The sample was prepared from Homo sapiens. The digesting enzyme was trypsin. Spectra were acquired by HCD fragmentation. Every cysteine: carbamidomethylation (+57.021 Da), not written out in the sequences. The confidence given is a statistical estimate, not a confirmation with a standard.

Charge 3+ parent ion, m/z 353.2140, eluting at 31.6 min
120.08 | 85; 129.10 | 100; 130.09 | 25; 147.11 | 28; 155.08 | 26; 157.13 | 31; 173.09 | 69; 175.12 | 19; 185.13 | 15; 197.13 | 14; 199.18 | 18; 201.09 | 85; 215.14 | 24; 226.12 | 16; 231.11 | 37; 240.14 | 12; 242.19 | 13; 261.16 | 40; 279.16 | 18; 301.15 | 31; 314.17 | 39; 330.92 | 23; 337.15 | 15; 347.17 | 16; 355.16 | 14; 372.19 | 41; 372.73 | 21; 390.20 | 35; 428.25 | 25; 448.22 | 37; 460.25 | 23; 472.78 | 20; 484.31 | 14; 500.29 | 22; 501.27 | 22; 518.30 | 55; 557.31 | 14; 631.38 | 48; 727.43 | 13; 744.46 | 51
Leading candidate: LAELLKENK, 0.99
Molecular formula: C47H84N12O15
Matched intensity: 65%
Bond coverage: 8 of 8
Protein match: Lebercilin (LCA5, Q86VQ0)
Location: 126-134
Protein's organism: Homo sapiens
Precursor neutral mass: 1056.620 Da
Stretches of unproven order: none
Peak assignments: 129.10 (y1-H2O) | 201.09 (internal AE) | 173.09 (internal AE-CO) | 518.30 (y4) | 744.46 (y6) | 631.38 (y5) | 372.19 (y3-H2O) | 261.16 (y2) | 314.17 (b3) | 390.20 (y3) | 157.13 (a2) | 147.11 (y1) | 428.25 (y7-H2O++) | 130.09 (y1-NH3) | 500.29 (y4-H2O) | 501.27 (y4-NH3) | 372.73 (y6++) | 472.78 (y8++) | 185.13 (b2) | 484.31 (internal ELLK) | 242.19 (internal LK) | 727.43 (y6-NH3)